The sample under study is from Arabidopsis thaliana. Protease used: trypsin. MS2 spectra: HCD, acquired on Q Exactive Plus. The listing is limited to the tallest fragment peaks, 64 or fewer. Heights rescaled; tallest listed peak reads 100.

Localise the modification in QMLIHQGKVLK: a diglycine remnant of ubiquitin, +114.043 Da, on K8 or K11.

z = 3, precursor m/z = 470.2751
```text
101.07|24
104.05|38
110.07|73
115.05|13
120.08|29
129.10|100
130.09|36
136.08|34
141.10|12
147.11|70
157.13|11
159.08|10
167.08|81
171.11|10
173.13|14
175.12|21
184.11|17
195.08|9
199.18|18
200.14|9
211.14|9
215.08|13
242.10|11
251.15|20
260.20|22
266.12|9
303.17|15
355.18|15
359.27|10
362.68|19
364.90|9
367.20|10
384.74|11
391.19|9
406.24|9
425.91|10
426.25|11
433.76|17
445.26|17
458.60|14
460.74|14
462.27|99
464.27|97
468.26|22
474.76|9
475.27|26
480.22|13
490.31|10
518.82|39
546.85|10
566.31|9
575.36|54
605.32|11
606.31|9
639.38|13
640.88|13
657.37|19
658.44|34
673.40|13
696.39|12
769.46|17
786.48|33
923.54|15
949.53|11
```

What is seen for y1 at 147.11, y2 at 260.20 and y3 at 359.27 fits K8 and does not fit K11. Modified at K8: QMLIHQGK(gg)VLK.

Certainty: 99%
Ions assigned: 129.10 -> y1-H2O, 462.27 -> y7++, 464.27 -> p-H2O+++, 110.07 -> immonium H, 147.11 -> y1, 575.36 -> y9++, 518.82 -> y8++, 104.05 -> immonium M, 130.09 -> y1-NH3, 786.48 -> y6, 101.07 -> a1, 468.26 -> b4-H2O, 260.20 -> y2, 251.15 -> internal IH, 769.46 -> y6-NH3, 923.54 -> y7, 303.17 -> b5-H2O++, 355.18 -> b3-H2O, 640.88 -> y10++, 605.32 -> b5-H2O, 242.10 -> b2-H2O, 367.20 -> b6-H2O++, 359.27 -> y3, 606.31 -> b5-NH3, 566.31 -> b9-H2O++, 266.12 -> internal HQ